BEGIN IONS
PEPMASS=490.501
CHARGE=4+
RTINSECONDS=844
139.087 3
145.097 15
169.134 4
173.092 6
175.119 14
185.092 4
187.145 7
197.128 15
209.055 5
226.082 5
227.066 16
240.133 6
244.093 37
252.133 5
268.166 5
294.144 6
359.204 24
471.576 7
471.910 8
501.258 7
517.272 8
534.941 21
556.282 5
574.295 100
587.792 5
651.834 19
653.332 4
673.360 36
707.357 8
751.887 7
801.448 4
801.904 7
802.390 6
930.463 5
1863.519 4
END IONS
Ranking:
#1 DQITAQKEEDKVGGTPSR | 99%
PTMs: none | Formula: C80H135N25O32 | Bonds covered: 11 of 17 | Protein match: Synaptopodin-2 (SYNPO2, Q9UMS6) | Position in protein: 503-520 | Species: Homo sapiens | Neutral mass: 1957.975 Da | Stretches of unproven order: D1-Q2, A5-Q6, E8-D10, G14-T15, P16-S17
Peak labels:
m/z 574.295: y6
m/z 244.093: b2
m/z 673.360: y7
m/z 359.204: y3
m/z 534.941: y15³⁺
m/z 651.834: y12²⁺
m/z 227.066: b2-NH3
m/z 145.097: internal TA-CO
m/z 175.119: y1
m/z 707.357: y13-NH3²⁺
m/z 517.272: y5
m/z 801.904: y15²⁺
m/z 501.258: y14³⁺
m/z 173.092: internal TA
m/z 587.792: y11²⁺
m/z 556.282: y6-H2O
m/z 226.082: b2-H2O
m/z 801.448: y8
m/z 185.092: internal PS

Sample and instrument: Sample organism: Homo sapiens. Recorded for this sample: material: saphenous vein tissue; clinical group: normal saphenous vein; extract: 0.5 M NaCl extract. The method of fragmentation was HCD.